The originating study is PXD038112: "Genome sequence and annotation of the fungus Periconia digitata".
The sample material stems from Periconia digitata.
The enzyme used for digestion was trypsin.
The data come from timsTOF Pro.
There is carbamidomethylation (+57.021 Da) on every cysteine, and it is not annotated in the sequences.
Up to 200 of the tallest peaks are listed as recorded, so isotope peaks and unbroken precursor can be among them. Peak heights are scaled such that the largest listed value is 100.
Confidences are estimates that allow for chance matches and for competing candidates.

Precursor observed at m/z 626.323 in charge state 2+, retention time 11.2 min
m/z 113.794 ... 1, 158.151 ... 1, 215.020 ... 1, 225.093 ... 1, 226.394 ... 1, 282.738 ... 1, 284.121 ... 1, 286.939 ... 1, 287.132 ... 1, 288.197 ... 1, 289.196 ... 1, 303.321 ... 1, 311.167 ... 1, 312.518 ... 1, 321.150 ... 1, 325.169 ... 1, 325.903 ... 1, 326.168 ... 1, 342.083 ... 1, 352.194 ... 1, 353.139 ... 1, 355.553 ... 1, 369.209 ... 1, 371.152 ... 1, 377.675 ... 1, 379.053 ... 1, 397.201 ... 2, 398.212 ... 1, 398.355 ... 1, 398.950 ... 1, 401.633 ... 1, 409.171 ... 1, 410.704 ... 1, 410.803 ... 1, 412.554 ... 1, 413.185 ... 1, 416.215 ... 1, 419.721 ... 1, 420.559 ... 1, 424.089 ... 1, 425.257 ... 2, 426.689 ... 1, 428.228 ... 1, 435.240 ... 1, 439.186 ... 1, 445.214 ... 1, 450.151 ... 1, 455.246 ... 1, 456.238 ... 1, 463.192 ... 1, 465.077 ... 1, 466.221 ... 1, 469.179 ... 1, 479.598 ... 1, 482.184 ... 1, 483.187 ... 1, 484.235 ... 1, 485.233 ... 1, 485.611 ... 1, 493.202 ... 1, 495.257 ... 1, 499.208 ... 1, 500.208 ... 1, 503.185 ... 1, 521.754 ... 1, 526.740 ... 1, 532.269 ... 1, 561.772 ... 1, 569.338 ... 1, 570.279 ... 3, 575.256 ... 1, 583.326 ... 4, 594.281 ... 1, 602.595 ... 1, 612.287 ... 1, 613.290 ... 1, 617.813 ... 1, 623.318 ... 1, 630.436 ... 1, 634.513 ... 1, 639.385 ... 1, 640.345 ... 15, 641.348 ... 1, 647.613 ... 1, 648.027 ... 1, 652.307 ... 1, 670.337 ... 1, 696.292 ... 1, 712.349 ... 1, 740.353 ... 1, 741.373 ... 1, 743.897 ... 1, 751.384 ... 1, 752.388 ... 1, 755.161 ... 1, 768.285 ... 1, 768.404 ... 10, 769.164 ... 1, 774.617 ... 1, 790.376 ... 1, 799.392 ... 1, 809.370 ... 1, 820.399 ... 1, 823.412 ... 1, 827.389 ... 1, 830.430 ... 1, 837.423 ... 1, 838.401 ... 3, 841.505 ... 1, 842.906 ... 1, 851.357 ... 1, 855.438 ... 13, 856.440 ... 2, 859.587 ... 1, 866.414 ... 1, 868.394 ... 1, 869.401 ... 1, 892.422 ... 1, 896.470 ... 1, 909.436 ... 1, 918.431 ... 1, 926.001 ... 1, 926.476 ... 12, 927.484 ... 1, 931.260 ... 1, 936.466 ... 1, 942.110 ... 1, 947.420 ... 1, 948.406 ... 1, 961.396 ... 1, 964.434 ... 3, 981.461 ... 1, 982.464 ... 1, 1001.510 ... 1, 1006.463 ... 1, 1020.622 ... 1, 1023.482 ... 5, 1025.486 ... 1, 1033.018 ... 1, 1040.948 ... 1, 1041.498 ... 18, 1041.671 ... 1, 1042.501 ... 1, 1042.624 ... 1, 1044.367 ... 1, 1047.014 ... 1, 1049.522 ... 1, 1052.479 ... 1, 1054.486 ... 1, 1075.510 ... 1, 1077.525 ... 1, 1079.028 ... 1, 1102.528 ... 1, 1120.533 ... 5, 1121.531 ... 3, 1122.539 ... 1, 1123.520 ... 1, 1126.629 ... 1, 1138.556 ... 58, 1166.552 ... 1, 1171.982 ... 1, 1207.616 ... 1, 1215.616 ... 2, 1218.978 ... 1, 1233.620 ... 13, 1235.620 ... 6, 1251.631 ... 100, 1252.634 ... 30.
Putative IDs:
  LPDASQGASHIR (prob. 0.99)
Modifications: none; Chemical formula: C52H86N18O18; Calculated monoisotopic mass: 1250.6367 Da; Intensity explained: 84%; Bonds covered: 11 of 11; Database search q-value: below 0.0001; Protein: Peroxidase (PDIGIT_LOCUS11317, A0A9W4ULI4); Organism: Periconia digitata; Order not shown by the fragments: none
Fragment ions: 284.121 = PDA internal, 287.132 = ASQ internal, 288.197 = y2, 326.168 = b3, 369.209 = a4, 371.152 = PDAS internal, 397.201 = b4, 425.257 = y3, 428.228 = y8(2+), 456.238 = a5, 466.221 = b5-H2O, 484.235 = b5, 495.257 = y4-NH3, 499.208 = PDASQ internal, 500.208 = PDASQ internal isotope, 583.326 = y5, 594.281 = b6-H2O, 612.287 = b6, 613.290 = b6 isotope, 617.813 = precursor-NH3(2+), 623.318 = y6-NH3, 640.345 = y6, 641.348 = y6 isotope, 740.353 = b8, 751.384 = y7-NH3, 768.404 = y7, 799.392 = a9, 809.370 = b9-H2O, 827.389 = b9, 837.423 = y8-H2O, 838.401 = y8-NH3, 855.438 = y8, 856.440 = y8 isotope, 909.436 = y9-NH3, 926.476 = y9, 927.484 = y9 isotope, 947.420 = b10-NH3, 964.434 = b10, 1023.482 = y10-H2O, 1041.498 = y10, 1042.501 = y10 isotope, 1049.522 = a11, 1077.525 = b11, 1120.533 = y11-H2O, 1121.531 = y11-H2O isotope, 1122.539 = y11-H2O 2nd isotope, 1138.556 = y11, 1251.631 = precursor, 1252.634 = precursor isotope